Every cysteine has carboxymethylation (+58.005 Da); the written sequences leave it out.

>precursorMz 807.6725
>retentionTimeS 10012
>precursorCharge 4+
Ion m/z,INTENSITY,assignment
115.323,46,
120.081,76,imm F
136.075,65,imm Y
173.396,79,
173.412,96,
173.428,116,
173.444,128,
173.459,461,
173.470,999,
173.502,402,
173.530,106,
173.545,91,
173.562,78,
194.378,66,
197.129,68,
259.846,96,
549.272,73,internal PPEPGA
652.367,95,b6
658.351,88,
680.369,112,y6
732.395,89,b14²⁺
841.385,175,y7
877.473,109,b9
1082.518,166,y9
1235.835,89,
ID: KTVPPEPGAPVDFQLLTQQVIQCAYDIAK, tentative, 60%
Precursor neutral mass: 3226.661 Da

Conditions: The sample analysed here came from Homo sapiens. Conditions of this sample: material: immortalized podocytes, streptavidin pulldown; treatment: BioID bait Rac1; genotype: nucleotide-free mutant. Proteins were digested with trypsin. Spectra were acquired on Orbitrap Fusion.